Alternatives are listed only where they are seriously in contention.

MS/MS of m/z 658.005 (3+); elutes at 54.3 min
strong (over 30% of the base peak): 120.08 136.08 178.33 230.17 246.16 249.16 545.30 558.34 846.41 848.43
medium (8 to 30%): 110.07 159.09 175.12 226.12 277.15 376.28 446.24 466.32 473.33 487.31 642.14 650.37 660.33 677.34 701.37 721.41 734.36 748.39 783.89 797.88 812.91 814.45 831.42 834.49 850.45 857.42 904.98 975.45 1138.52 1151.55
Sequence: YLAEK[TMT6plex]YEWDVAEAR - very high, 99%
Chemical formula: C88[13C]4H135N20[15N]O27
Monoisotopic mass: 1970.9941 Da
Matched intensity: 70%
Cleavages seen: 12 of 13
Source protein: Elongation factor 2 (EEF2, P13639)
Location: 634-647
Taxon: Homo sapiens
Observed mass: 1970.993 Da
Order not shown by the fragments: A11-E12
Marked peaks:
- immonium Y, 136.08
- y12++, 848.43
- a2, 249.16
- y7, 846.41
- intact tag, 230.17
- y5, 545.30
- y2, 246.16
- internal AEK[TMT6plex], 558.34
- y10++, 748.39
- y6, 660.33
- y11++, 812.91
- y8, 975.45
- b2, 277.15
- y9, 1138.52
- y1, 175.12
- y4, 446.24
- immonium W, 159.09
- internal EK[TMT6plex], 487.31
- y13++, 904.98
- internal EK[TMT6plex]Y, 650.37
- internal AEK[TMT6plex]Y, 721.41
- b5, 834.49

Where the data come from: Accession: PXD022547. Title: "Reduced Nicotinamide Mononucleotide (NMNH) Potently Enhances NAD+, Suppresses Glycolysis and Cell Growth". Sampled organism(s): Homo sapiens. Sample details: material: cultured cells. The protease used was trypsin. Fragmentation: HCD; instrument: Orbitrap Fusion Lumos.